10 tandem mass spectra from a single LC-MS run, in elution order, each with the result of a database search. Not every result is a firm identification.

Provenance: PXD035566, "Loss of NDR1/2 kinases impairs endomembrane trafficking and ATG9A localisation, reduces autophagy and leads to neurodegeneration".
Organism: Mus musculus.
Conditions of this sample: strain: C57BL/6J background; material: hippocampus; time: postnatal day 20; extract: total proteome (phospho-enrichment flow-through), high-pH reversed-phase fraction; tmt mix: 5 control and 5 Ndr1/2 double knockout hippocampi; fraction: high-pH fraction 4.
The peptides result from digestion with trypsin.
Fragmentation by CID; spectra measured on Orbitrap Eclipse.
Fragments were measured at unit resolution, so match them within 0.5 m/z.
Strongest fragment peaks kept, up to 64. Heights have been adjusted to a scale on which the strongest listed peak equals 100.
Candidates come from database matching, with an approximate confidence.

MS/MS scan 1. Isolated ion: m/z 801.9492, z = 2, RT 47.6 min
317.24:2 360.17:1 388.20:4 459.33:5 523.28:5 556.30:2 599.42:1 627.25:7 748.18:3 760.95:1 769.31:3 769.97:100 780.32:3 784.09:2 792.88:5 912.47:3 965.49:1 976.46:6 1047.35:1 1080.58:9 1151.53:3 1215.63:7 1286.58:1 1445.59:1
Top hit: (+229.16)-SAPAAPAAVDM(+15.99)K(+229.16)
Probability correct: 0.99
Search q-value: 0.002 | Neutral mass: 1601.884 Da
Peak identities:
523.28 y2
976.46 y7
1215.63 y10
317.24 b1
388.20 b2
556.30 b4
627.25 b5
965.49 b9
1080.58 b10
360.17 a2
792.88 parent-H2O++

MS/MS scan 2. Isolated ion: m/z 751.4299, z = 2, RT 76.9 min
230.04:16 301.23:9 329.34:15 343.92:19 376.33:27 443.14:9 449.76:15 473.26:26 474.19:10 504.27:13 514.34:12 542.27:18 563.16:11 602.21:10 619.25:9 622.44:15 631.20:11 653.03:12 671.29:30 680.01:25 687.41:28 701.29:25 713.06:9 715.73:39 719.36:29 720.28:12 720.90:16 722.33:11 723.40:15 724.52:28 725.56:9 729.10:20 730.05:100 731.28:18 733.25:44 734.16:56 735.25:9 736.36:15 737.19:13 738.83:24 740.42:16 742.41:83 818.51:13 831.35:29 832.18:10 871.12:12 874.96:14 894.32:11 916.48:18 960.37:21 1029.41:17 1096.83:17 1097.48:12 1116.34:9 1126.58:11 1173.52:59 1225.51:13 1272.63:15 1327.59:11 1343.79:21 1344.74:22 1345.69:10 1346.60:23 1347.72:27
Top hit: (+229.16)-VGGVQ(+0.98)SLGGTGALR
Probability correct: 0.98
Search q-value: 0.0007 | Neutral mass: 1500.845 Da
Peak identities:
631.20 y7
831.35 y9
960.37 y10
1173.52 y13
443.14 b3
542.27 b4
671.29 b5
1327.59 b13
740.42 b6-H2O
1126.58 b11-NH3
301.23 a1
514.34 a4
742.41 parent-H2O++
832.18 y9 isotope

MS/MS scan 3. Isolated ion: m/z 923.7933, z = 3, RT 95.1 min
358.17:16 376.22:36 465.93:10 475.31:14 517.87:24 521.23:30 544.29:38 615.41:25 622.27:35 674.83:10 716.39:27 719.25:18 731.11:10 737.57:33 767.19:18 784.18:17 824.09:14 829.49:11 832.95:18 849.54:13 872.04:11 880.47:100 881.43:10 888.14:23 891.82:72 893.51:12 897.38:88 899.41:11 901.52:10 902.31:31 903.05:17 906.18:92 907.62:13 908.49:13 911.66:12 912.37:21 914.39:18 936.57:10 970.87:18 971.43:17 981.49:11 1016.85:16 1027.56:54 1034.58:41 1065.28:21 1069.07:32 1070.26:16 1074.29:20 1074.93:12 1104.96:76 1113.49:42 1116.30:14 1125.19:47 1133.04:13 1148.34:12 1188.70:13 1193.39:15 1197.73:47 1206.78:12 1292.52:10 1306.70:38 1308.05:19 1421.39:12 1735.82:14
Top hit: (+229.16)-QYPW(+3.99)GTVQVENEAHC(+57.02)DFVK(+229.16)
Probability correct: 0.90
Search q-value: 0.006 | Neutral mass: 2768.358 Da
Peak identities:
376.22 y1
475.31 y2
622.27 y3
737.57 y4
897.38 y5
1034.58 y6
517.87 y6++
674.83 y9++
902.31 y13++
981.49 y15++
1125.19 y17++
1206.78 y18++
358.17 b1
521.23 b2
1193.39 b8
1292.52 b9
832.95 b12++
1735.82 b13
1016.85 b15++
1074.29 b16++
1148.34 b17++
1197.73 b18++
893.51 y13-H2O++
824.09 b12-H2O++
1188.70 b18-H2O++
1065.28 b7 or b16-H2O++

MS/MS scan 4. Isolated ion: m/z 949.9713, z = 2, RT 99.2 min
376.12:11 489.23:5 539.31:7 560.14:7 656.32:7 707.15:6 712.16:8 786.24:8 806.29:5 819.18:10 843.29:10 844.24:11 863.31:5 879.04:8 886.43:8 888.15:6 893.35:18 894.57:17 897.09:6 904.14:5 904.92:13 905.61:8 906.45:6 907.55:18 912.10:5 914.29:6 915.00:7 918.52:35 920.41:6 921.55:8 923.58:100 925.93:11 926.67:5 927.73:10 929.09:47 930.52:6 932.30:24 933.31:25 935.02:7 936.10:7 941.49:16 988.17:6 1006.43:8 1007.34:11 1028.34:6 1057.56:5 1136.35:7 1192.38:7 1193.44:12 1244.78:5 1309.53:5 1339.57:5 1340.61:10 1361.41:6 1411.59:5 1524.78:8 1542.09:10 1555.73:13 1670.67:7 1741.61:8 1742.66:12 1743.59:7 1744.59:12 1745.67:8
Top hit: (+229.16)-DGSAFGEYGGW(+3.99)YK(+229.16)
Probability correct: 0.40
Neutral mass: 1897.928 Da
Peak identities:
376.12 y1
539.31 y2
786.24 y4
843.29 y5
1006.43 y6
1192.38 y8
1339.57 y9
489.23 b3
560.14 b4
707.15 b5
893.35 b7
712.16 y3-NH3
1028.34 a8

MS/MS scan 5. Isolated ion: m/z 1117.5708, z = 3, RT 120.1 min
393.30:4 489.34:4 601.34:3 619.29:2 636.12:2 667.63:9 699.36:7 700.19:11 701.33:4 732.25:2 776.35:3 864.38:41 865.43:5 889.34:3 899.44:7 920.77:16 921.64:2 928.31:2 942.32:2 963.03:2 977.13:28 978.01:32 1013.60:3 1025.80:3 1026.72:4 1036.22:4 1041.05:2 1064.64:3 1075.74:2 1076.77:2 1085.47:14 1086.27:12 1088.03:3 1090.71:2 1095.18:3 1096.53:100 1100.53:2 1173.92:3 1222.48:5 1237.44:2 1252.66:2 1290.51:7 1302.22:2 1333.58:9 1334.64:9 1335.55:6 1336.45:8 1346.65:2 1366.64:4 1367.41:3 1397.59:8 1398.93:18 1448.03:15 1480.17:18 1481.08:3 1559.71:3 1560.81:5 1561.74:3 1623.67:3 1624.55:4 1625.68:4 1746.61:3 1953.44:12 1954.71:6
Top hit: (+229.16)-YPELPAREELPSDLLPPTSSPM(+15.99)PSPMPR isolated at M+1
Probability correct: 0.40
Other possibilities: (+229.16)-YPELPAREELPSDLLPPTSSPMPSPM(+15.99)PR isolated at M+1, 0.30
Neutral mass: 3349.691 Da (M+1 peak)
Peak identities (first sequence):
928.31 y8
1397.59 y13
699.36 y13++
1623.67 y15
393.30 b1
619.29 b3
732.25 b4
864.38 b13++
920.77 b14++
977.13 b15++
1025.80 b16++
1333.58 b22++
1085.47 y10-NH3
601.34 b3-H2O

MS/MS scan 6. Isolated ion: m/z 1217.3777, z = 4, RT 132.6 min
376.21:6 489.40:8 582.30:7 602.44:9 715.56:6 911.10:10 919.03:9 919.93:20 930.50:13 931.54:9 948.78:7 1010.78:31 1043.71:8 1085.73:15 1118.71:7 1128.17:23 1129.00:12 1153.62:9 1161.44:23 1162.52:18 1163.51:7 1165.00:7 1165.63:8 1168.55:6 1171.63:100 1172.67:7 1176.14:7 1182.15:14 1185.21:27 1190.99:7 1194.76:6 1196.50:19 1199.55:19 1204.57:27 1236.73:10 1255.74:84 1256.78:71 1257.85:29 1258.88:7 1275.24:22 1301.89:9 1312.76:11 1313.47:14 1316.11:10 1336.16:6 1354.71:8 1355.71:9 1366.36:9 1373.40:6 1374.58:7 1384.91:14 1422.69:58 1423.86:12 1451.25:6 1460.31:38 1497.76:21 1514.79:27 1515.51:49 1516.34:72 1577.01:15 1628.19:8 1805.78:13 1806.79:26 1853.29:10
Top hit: (+229.16)-VSQTC(+57.02)QEVPDIVQPC(+57.02)HN(+0.98)IHEEIGQPQQEVPDISQLLLK(+229.16) isolated at M+1
Probability correct: 0.65
Other possibilities: (+229.16)-VSQ(+0.98)TC(+57.02)QEVPDIVQPC(+57.02)HNIHEEIGQPQQEVPDISQLLLK(+229.16) isolated at M+1, 0.10; (+229.16)-VSQTC(+57.02)Q(+0.98)EVPDIVQPC(+57.02)HNIHEEIGQPQQEVPDISQLLLK(+229.16) isolated at M+1, 0.10; (+229.16)-VSQTC(+57.02)QEVPDIVQ(+0.98)PC(+57.02)HNIHEEIGQPQQEVPDISQLLLK(+229.16) isolated at M+1, 0.05
Neutral mass: 4865.482 Da (M+1 peak)
Peak identities (first sequence):
376.21 y1
489.40 y2
602.44 y3
715.56 y4
930.50 y6
1043.71 y7
1255.74 y9
919.03 y14++
1577.01 y25++
1165.00 y28+++
1853.29 y30++
1161.44 b8
1168.55 b18++
1301.89 b20++
1366.36 b21++
911.10 b21+++
1422.69 b22++
1451.25 b23++
1515.51 b24++
1010.78 b24+++
1628.19 b26++
1085.73 b26+++
1171.63 b28+++
1805.78 b29++
1204.57 b29+++
1275.24 b31+++
1312.76 b32+++
1497.76 b37+++
1313.47 y21-H2O++
1355.71 b10-H2O
931.54 y6 isotope
1162.52 b8 isotope
1256.78 y9 isotope

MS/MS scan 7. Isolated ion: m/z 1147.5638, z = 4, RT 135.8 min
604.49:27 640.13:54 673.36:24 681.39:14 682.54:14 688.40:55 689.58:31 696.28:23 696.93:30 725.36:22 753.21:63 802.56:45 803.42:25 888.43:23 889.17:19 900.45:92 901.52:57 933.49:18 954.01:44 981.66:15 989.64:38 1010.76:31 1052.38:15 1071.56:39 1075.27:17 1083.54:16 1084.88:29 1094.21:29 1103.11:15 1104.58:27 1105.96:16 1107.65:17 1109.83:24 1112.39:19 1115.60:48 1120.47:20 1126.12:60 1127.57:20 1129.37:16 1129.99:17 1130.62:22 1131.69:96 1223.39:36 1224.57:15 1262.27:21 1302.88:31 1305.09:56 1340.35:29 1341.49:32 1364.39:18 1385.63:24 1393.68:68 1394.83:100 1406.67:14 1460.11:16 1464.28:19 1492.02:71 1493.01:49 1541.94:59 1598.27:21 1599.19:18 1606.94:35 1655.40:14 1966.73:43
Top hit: (+229.16)-C(+57.02)GLLPVSHNALLVGDMAYYDFN(+0.98)GEM(+15.99)EQEADRINLQK(+229.16) isolated at M+1
Probability correct: 0.85
Neutral mass: 4586.226 Da (M+1 peak)
Peak identities:
1115.60 y7
1084.88 y16++
1223.39 y18++
1305.09 y19++
1492.02 y23++
1541.94 y24++
1598.27 y25++
1127.57 y27+++
673.36 b4
604.49 b9++
640.13 b10++
696.28 b11++
753.21 b12++
802.56 b13++
989.64 b17++
1341.49 b22++

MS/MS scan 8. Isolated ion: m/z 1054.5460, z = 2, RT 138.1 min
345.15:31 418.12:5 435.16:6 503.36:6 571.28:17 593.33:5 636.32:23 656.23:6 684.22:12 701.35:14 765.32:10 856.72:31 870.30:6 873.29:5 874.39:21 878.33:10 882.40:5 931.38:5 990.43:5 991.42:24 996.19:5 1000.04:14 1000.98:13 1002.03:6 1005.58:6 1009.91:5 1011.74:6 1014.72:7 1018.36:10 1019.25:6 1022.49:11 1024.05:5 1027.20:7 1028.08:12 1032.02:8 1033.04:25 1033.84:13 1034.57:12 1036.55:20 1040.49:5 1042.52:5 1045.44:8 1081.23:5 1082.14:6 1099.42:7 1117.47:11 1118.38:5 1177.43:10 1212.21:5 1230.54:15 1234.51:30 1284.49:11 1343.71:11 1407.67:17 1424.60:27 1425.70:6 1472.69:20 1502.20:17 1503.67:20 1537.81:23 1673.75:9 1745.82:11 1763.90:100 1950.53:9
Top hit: (+229.16)-DPELW(+3.99)GSVLLESNPYR
Probability correct: 0.90
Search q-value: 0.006 | Neutral mass: 2107.077 Da
Peak identities:
435.16 y3
636.32 y5
765.32 y6
878.33 y7
991.42 y8
1177.43 y10
1234.51 y11
1424.60 y12
1537.81 y13
1763.90 y15
882.40 y15++
345.15 b1
571.28 b3
684.22 b4
874.39 b5
931.38 b6
1018.36 b7
1117.47 b8
1230.54 b9
1343.71 b10
1472.69 b11
1673.75 b13
418.12 y3-NH3
1407.67 y12-NH3
1745.82 y15-H2O
873.29 y15-H2O++
1099.42 b8-H2O
656.23 a4
990.43 a7
1045.44 parent-H2O++
1019.25 b7 isotope
1118.38 b8 isotope
1425.70 y12 isotope

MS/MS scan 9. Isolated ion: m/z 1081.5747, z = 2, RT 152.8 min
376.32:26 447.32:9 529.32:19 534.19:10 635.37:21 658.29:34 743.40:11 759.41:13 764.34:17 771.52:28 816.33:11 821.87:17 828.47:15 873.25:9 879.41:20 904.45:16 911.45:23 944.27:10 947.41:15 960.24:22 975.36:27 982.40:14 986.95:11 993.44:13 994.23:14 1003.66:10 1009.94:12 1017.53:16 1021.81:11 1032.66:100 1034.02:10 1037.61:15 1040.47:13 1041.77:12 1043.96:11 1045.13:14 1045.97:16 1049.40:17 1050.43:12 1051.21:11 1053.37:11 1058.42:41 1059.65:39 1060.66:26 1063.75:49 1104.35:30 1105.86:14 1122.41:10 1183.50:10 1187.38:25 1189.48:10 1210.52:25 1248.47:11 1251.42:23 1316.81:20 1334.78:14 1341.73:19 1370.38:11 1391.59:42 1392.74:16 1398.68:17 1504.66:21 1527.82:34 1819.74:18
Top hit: (+229.16)-LGEQ(+0.98)LGFEFFETSAK(+229.16)
Probability correct: 0.99
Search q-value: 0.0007 | Neutral mass: 2161.135 Da
Peak identities:
376.32 y1
447.32 y2
534.19 y3
635.37 y4
764.34 y5
911.45 y6
1058.42 y7
1187.38 y8
1334.78 y9
1391.59 y10
1504.66 y11
1819.74 y14
529.32 b3
658.29 b4
771.52 b5
828.47 b6
975.36 b7
1104.35 b8
1251.42 b9
1398.68 b10
1527.82 b11
1040.47 y7-H2O
743.40 a5
1392.74 y10 isotope

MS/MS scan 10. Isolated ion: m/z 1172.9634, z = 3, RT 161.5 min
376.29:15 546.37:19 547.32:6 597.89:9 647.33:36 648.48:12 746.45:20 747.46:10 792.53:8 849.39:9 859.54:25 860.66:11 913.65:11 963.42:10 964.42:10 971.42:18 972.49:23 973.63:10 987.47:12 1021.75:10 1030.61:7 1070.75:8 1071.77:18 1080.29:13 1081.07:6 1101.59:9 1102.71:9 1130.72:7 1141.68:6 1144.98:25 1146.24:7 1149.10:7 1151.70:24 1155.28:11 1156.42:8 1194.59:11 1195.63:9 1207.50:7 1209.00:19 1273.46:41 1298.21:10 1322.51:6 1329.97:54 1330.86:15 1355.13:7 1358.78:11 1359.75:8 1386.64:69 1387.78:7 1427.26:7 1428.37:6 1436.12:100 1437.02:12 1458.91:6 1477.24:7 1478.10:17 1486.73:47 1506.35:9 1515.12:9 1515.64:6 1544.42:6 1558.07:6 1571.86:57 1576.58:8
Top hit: (+229.16)-QFAPIHAEAP(+15.99)EFIEM(+15.99)SVEQEILVTGIK(+229.16)
Probability correct: 0.60
Other possibilities: (+229.16)-QFAPIH(+15.99)AEAPEFIEM(+15.99)SVEQEILVTGIK(+229.16), 0.05
Neutral mass: 3515.868 Da
Peak identities (first sequence):
376.29 y1
546.37 y3
647.33 y4
746.45 y5
859.54 y6
972.49 y7
1101.59 y8
1358.78 y10
1194.59 b9
597.89 b9++
792.53 b12++
849.39 b13++
913.65 b14++
987.47 b15++
1030.61 b16++
1080.29 b17++
1144.98 b18++
1209.00 b19++
1273.46 b20++
1329.97 b21++
1386.64 b22++
1436.12 b23++
1486.73 b24++
1515.12 b25++
1477.24 b24-H2O++
547.32 y3 isotope
648.48 y4 isotope
747.46 y5 isotope
860.66 y6 isotope
973.63 y7 isotope
1195.63 b9 isotope
1359.75 y10 isotope